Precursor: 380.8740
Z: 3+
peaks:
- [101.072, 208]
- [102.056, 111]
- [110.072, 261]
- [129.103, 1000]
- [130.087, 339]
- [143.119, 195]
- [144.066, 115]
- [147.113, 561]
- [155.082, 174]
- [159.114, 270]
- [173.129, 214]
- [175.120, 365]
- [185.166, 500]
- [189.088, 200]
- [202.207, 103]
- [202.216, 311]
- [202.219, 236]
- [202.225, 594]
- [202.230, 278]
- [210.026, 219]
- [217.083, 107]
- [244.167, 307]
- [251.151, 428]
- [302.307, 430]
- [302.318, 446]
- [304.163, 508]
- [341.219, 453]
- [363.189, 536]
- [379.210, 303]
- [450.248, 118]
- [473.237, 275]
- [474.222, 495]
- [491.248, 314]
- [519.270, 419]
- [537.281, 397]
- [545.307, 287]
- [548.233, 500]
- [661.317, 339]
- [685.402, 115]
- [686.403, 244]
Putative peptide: IHQASLQSEK
Confidence: high, 99%
Modified residues: none | Calculated mass: 1139.5935 Da | Mass error: +5.9 ppm | Protein match: Protein transport protein Sec31B (SEC31B, E1BLS3) | Species: Bos taurus | Observed mass: 1139.600 Da | Residues whose order the peaks leave open: I1-H2, S8-E9
Marked peaks: Imm-Q = 101.072 | Imm-E = 102.056 | Imm-H = 110.072 | y1-H2O = 129.103 | y1-NH3 = 130.087 | y1 = 147.113 | b2 = 251.151 | y3 = 363.189 | b3 = 379.210 | b4 = 450.248 | y4-H2O = 473.237 | y4-NH3 = 474.222 | y4 = 491.248 | b5-H2O = 519.270 | b5 = 537.281

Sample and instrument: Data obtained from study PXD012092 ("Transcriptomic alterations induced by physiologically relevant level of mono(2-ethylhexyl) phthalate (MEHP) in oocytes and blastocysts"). In terms of species, the sample is from Bos taurus. Sample details: material: in vitro matured oocytes (pool of 200). Protein digestion was performed with trypsin. Analysis was carried out on Q Exactive.